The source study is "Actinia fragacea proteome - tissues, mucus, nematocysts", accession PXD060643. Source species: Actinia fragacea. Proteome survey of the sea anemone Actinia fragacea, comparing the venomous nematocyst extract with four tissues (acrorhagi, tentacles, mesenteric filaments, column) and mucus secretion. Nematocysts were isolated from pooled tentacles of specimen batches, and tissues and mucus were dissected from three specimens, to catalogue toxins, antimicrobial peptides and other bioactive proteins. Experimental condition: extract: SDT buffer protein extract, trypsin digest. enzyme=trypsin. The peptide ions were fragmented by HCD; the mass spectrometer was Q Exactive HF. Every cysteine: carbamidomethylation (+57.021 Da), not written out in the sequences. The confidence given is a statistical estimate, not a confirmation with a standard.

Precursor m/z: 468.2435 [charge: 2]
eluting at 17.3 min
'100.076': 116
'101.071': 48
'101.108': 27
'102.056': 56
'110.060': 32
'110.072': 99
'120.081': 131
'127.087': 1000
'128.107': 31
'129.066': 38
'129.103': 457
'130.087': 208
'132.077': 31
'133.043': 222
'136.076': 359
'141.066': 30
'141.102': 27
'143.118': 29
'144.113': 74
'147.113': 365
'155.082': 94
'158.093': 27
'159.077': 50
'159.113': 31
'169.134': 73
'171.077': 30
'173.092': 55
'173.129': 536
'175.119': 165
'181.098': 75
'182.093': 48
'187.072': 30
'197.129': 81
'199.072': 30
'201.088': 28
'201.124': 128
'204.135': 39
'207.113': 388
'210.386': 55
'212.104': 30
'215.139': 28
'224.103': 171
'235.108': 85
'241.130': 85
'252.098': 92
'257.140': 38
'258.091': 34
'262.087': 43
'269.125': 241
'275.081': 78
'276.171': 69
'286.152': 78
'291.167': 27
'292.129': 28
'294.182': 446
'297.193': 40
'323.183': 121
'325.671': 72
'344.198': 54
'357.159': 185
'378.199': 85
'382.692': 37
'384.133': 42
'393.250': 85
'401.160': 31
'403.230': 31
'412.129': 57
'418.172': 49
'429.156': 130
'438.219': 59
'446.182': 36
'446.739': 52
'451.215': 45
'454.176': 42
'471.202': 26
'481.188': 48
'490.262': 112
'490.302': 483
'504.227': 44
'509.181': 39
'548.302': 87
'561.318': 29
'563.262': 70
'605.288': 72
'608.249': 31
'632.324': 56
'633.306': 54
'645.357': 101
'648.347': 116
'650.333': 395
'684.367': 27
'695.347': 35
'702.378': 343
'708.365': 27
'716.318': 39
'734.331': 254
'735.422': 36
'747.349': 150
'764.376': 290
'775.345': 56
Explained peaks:
- 147.113: y1+ +K
- 294.182: y2+ +F
- 393.250: y3+ +V
- 490.302: y4+ +P
- 650.333: y5+ +C
- 325.671: y5++
- 764.376: y6+ +N
- 382.692: y6++
- 286.152: b2+ +(carb)-KN
- 446.182: b3+ +C
- 129.103: y1-H2O+
- 130.087: y1-NH3+
- 276.171: y2-H2O+
- 633.306: y5-NH3+
- 747.349: y6-NH3+
- 269.125: b2-NH3+
- 429.156: b3-NH3+
- 144.113: a1+
- 344.198: int(PVF)
- 357.159: int(CPV)
- 471.202: int(NCPV)
- 504.227: int(CPVF)
- 101.108: Imm-K
- 120.081: Imm-F
- 133.043: Imm-C(cam)
Proposed sequence: (carb)-KNCPVFK
Confidence: 0.90
Runners-up: -
Modified residues: carbamylation on the N-terminus
Elemental formula: C41H66N12O11S
Theoretical neutral mass: 934.4695 Da
Matched intensity: 39%
Bond coverage: 6 of 6
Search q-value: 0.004